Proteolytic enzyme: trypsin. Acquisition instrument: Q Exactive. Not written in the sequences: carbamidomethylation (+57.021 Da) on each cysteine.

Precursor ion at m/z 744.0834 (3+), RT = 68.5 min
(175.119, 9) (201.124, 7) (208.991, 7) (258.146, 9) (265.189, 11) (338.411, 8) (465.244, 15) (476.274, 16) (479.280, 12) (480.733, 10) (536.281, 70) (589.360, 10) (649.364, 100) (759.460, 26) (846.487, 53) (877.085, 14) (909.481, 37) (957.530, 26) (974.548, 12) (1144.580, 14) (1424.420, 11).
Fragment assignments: 649.364 b6, 536.281 b5, 846.487 y8, 909.481 b8, 957.530 y9-NH3, 759.460 y7, 476.274 y4, 465.244 b4, 974.548 y9, 589.360 y5, 258.146 y2-H2O, 201.124 a2
Proposed sequence: DLVHAIPYYAIQSGLLTVEK, probable
Modifications: none
Molecular formula: C104H164N24O30
Calculated monoisotopic mass: 2229.2045 Da
Mass error: +10.7 ppm
Explained intensity: 80%
Backbone bonds with an ion: 9 of 19
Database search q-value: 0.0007
Neutral mass: 2229.228 Da